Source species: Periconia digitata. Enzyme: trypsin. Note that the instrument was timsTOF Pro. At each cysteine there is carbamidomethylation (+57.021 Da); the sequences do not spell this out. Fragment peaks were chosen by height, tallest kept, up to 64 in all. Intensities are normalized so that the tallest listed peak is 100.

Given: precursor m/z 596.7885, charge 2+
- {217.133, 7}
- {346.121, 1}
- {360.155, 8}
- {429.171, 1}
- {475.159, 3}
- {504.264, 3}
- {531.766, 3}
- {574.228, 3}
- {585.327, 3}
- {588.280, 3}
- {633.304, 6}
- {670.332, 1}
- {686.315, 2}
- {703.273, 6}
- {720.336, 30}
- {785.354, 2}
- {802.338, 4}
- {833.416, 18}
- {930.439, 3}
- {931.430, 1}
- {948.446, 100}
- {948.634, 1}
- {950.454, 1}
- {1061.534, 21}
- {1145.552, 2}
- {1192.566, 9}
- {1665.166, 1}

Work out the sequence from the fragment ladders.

The precursor ion at m/z 596.7885 carries charge 2+, so its neutral mass is 1191.562 Da.

Series: y; read from: C-terminus; start: water plus a proton (19.018):
y ion 504.264: +485.246 = residues not identified by this step
y ion 633.304: +129.040 = E
y ion 720.336: +87.032 = S
y ion 833.416: +113.080 = L/I
y ion 948.446: +115.030 = D
y ion 1061.534: +113.088 = L/I
From the end of the y ladder to the whole peptide (MH+): 131.04 = M

These singly charged ions give only part of the sequence: MLDLSE{485.246}. Any L could be I.

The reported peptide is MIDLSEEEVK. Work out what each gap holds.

Gap 485.246 -> EEVK (485.249)
Whole peptide: calculated 1191.569 Da, measured 1191.562.

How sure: 0.99
Peaks accounted for: 504.26 (y4), 633.30 (y5), 720.34 (y6), 833.42 (y7), 948.45 (y8), 1061.53 (y9), 360.16 (b3), 930.44 (y8-H2O), 931.43 (y8-NH3), 217.13 (a2), 588.28 (precursor-NH3++), 1192.57 (precursor), 346.12 (internal-SEE)